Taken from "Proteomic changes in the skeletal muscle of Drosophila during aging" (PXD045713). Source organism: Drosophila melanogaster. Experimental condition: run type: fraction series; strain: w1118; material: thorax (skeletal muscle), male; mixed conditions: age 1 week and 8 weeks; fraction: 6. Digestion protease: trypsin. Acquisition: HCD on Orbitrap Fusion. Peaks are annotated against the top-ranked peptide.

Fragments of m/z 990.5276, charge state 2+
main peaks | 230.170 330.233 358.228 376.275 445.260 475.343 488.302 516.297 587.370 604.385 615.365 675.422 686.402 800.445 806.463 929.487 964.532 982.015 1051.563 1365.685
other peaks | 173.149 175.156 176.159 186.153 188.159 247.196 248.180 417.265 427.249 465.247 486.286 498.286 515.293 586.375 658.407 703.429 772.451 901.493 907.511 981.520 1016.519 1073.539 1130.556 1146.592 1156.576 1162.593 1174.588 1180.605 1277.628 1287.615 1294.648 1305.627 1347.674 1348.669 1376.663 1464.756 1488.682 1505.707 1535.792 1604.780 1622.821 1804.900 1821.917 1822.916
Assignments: 376.275 y1+ +K(tmt); 475.343 y2+ +V; 604.385 y3+ +E; 675.422 y4+ +A; 806.463 y5+ +M; 907.511 y6+ +T; 964.532 y7+ +G; 1051.563 y8+ +S; 1180.605 y9+ +E; 1294.648 y10+ +N; 1365.685 y11+ +A; 1464.756 y12+ +V; 1535.792 y13+ +A; 1622.821 y14+ +S; 358.228 b1+ +(tmt)-Q; 445.260 b2+ +S; 516.297 b3+ +A; 615.365 b4+ +V; 686.402 b5+ +A; 800.445 b6+ +N; 929.487 b7+ +E; 1016.519 b8+ +S; 1073.539 b9+ +G; 1174.588 b10+ +T; 1305.627 b11+ +M; 1376.663 b12+ +A; 1505.707 b13+ +E; 1604.780 b14+ +V; 586.375 y3-H2O+; 1162.593 y9-H2O+; 1277.628 y10-NH3+; 1347.674 y11-H2O+; 1348.669 y11-NH3+; 427.249 b2-H2O+; 498.286 b3-H2O+; 1156.576 b10-H2O+; 1287.615 b11-H2O+; 1488.682 b13-NH3+; 330.233 a1+; 417.265 a2+; 488.302 a3+; 587.370 a4+; 658.407 a5+; 772.451 a6+; 901.493 a7+; 1146.592 a10+; 981.520 p-H2O++; 982.015 p-NH3++; 230.170 intact tag
Candidates, best first:
1. (tmt)-QSAVANESGTMAEVK(tmt), 99%
Modifications: a TMT 6/10/11-plex tag on the N-terminus and a TMT 6/10/11-plex tag on K15; Calculated mass: 1979.0399 Da; Matched intensity: 93%; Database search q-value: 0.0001; Protein's organism: Drosophila melanogaster; Order taken from the database: none